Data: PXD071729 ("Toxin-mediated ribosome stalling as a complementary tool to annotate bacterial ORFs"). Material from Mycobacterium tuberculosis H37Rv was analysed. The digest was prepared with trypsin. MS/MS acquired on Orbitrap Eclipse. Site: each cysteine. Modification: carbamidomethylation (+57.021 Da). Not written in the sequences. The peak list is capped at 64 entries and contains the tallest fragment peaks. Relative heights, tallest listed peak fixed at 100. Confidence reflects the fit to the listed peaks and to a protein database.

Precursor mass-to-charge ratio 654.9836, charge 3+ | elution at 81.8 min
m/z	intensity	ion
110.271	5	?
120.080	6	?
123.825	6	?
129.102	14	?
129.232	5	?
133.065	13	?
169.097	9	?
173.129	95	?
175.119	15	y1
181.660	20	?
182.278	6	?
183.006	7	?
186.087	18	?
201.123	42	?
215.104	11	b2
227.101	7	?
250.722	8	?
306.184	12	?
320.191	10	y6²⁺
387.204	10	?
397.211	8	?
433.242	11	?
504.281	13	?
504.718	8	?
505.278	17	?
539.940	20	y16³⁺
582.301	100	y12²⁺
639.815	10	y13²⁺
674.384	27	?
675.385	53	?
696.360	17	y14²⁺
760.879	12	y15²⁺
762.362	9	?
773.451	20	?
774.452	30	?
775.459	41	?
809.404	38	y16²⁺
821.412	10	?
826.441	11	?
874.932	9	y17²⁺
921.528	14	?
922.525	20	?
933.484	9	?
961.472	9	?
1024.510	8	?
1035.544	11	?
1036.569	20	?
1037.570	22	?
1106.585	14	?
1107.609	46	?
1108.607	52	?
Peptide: VDMPELDPSGAPDRPGGPR
P(correct): 90%
Modified residues: none | Formula: C82H131N25O29S | Theoretical neutral mass: 1961.9265 Da | Explained intensity: 24% | Protein's organism: Mycobacterium tuberculosis | Order not fixed by the main ion series: V1-D2, P8-D13, R14-P18